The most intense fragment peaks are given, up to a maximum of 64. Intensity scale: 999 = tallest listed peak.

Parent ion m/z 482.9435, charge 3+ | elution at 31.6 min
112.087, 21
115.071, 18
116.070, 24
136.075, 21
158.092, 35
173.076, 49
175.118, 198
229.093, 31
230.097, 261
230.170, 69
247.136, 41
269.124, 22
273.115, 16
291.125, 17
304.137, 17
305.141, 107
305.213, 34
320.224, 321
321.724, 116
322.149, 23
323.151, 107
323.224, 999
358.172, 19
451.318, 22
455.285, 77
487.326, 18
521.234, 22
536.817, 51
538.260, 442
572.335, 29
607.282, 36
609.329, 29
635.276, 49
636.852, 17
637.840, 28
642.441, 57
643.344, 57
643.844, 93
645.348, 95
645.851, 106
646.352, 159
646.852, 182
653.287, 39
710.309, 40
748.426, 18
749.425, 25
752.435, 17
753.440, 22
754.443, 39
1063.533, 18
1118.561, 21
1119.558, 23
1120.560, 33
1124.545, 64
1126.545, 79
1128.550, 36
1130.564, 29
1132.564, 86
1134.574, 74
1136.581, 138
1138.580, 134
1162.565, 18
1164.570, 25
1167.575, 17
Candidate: [TMTpro]-K[TMTpro]GN[Deamidated]YAER
Conf.: high
Mods: a TMTpro tag on the N-terminus, a TMTpro tag on K1 and deamidation on N3
Molecular formula: C51[13C]14H105N13[15N]4O19
Measured neutral mass: 1445.809 Da
Stretches of unproven order: none
Ion assignments:
112.087, 21 (R-NH3 immonium)
115.071, 18 (unassigned)
116.070, 24 (unassigned)
136.075, 21 (Y immonium)
158.092, 35 (y(1)-NH3)
173.076, 49 (unassigned)
175.118, 198 (y(1))
229.093, 31 (unassigned)
230.097, 261 (unassigned)
230.170, 69 (unassigned)
247.136, 41 (unassigned)
269.124, 22 (unassigned)
273.115, 16 (unassigned)
291.125, 17 (unassigned)
304.137, 17 (unassigned)
305.141, 107 (unassigned)
305.213, 34 (cleaved tag)
320.224, 321 (unassigned)
321.724, 116 (unassigned)
322.149, 23 (unassigned)
323.151, 107 (unassigned)
323.224, 999 (unassigned)
358.172, 19 (y(3)-NH3)
451.318, 22 (unassigned)
455.285, 77 (b(3)^2)
487.326, 18 (unassigned)
521.234, 22 (y(4)-NH3)
536.817, 51 (b(4)^2)
538.260, 442 (y(4))
572.335, 29 (b(5)^2)
607.282, 36 (unassigned)
609.329, 29 (unassigned)
635.276, 49 (y(5)-H2O)
636.852, 17 (b(6)^2)
637.840, 28 (unassigned)
642.441, 57 (unassigned)
643.344, 57 (unassigned)
643.844, 93 (unassigned)
645.348, 95 (unassigned)
645.851, 106 (unassigned)
646.352, 159 (unassigned)
646.852, 182 (unassigned)
653.287, 39 (y(5))
710.309, 40 (y(6))
748.426, 18 (unassigned)
749.425, 25 (unassigned)
752.435, 17 (unassigned)
753.440, 22 (unassigned)
754.443, 39 (unassigned)
1063.533, 18 (unassigned)
1118.561, 21 (unassigned)
1119.558, 23 (unassigned)
1120.560, 33 (unassigned)
1124.545, 64 (unassigned)
1126.545, 79 (unassigned)
1128.550, 36 (unassigned)
1130.564, 29 (unassigned)
1132.564, 86 (unassigned)
1134.574, 74 (unassigned)
1136.581, 138 (unassigned)
1138.580, 134 (unassigned)
1162.565, 18 (unassigned)
1164.570, 25 (unassigned)
1167.575, 17 (unassigned)

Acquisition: Sample source (organism): Homo sapiens. The digestion used trypsin. Recorded with HCD fragmentation (instrument: Orbitrap Exploris 480).